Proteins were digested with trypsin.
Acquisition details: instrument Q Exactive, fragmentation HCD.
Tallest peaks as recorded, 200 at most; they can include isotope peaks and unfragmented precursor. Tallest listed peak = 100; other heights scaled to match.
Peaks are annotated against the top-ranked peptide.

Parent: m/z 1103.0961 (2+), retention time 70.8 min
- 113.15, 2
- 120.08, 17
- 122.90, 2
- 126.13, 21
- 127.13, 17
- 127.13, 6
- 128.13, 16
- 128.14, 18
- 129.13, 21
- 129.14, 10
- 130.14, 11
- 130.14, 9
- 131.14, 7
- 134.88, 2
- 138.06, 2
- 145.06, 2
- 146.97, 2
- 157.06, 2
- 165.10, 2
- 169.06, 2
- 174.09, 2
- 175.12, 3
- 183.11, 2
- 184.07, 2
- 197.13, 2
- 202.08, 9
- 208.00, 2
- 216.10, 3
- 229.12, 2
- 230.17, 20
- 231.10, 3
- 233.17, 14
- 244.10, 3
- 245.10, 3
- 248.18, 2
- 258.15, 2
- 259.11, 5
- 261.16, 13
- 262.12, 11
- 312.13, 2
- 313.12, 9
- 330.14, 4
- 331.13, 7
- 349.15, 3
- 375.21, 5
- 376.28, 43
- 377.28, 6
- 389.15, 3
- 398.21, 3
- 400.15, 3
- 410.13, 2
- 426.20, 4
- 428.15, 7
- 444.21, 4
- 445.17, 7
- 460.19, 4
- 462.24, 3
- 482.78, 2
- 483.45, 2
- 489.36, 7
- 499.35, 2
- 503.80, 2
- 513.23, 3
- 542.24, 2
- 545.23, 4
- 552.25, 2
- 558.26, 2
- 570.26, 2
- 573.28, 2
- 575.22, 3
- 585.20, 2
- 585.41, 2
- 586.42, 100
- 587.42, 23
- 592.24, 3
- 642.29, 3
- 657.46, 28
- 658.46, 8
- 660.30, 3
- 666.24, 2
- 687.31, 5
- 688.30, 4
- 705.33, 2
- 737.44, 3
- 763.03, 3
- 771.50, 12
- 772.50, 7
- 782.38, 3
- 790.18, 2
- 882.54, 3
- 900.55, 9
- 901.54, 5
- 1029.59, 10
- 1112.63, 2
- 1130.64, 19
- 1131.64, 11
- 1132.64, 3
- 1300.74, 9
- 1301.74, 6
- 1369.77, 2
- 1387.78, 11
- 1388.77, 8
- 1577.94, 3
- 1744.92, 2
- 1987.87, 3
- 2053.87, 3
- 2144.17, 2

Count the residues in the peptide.
19 amino acid residues.

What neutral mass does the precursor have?
From (m/z − 1.00728) × 2 we get 2204.178 Da.

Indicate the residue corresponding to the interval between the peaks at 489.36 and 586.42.
Gap of 97.06 observed, consistent with residue mass 97.05 for proline (P).

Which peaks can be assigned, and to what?
120.08	imm F
126.13	reporter ion
127.13	reporter ion
127.13	reporter ion
128.13	reporter ion
128.14	reporter ion
129.13	reporter ion
129.14	reporter ion
130.14	reporter ion
130.14	reporter ion
131.14	reporter ion
145.06	internal-SG
174.09	internal-NS-28
184.07	internal-NS-18
202.08	internal-NS
216.10	internal-SGA
229.12	internal-DL
230.17	whole tag
231.10	internal-TE
233.17	a2
244.10	internal-EN
258.15	internal-LSG
259.11	internal-NSG
261.16	b2
262.12	internal-FN
330.14	internal-NSGA
331.13	internal-SGAD
349.15	internal-FNS
375.21	b3
376.28	y1
377.28	y1 13C
462.24	b4
489.36	y2
573.28	b6-17
586.42	y3
587.42	y3 13C
657.46	y4
658.46	y4 13C
687.31	b7-18
688.30	b7-17
705.33	b7
771.50	y5
772.50	y5 13C
882.54	y6-18
900.55	y6
1029.59	y7
1112.63	y8-18
1130.64	y8
1131.64	y8 13C
1132.64	y8 13C2
1300.74	y10
1369.77	y11-18
1387.78	y11

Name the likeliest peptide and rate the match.
IFNSGADLSGITEENAPLK[TMT6plex] (prob. 0.99)

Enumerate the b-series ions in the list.
b2, b3, b4 and b7.

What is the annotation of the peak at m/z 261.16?
At m/z 261.16 the ion is b2, which denotes the first 2 residues (IF), charge 1+.